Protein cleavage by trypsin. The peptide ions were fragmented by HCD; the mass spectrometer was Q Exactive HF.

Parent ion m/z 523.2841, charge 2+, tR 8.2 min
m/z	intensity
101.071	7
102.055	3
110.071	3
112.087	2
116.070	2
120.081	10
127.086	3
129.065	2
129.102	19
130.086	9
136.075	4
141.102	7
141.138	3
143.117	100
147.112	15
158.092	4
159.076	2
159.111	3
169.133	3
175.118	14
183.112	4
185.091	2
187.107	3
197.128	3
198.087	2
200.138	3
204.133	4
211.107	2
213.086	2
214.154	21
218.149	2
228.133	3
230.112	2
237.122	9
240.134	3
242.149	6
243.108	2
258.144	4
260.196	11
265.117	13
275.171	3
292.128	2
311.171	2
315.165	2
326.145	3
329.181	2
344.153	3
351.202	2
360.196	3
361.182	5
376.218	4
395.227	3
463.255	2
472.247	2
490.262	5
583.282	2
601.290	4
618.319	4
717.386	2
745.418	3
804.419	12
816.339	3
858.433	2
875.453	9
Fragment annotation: 147.112 (y1 +K), 275.171 (y2 +Q), 376.218 (y3 +T), 490.262 (y4 +N), 618.319 (y5 +Q), 717.386 (y6 +V), 804.419 (y7 +S), 875.453 (y8 +A), 242.149 (b2 +(cam)-IA), 329.181 (b3 +S), 129.102 (y1-H2O), 130.086 (y1-NH3), 258.144 (y2-NH3), 472.247 (y4-H2O), 237.122 (y4-NH3++), 601.290 (y5-NH3), 858.433 (y8-NH3), 311.171 (b3-H2O), 143.117 (a1), 214.154 (a2), 159.076 (int(AS)), 159.111 (int(SV-CO)), 187.107 (int(SV)), 200.138 (int(VQ-CO)), 228.133 (int(VQ)), 230.112 (int(TQ)), 243.108 (int(QN)), 315.165 (int(SVQ)), 326.145 (int(QNT-H2O)), 344.153 (int(QNT)), 101.071 (imm. Q)
Matches:
#1 (cam)-IASVQNTQK | highly likely
Modifications: carbamidomethylation on the N-terminus
Bond coverage: 8 of 8
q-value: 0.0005
Stretches of unproven order: none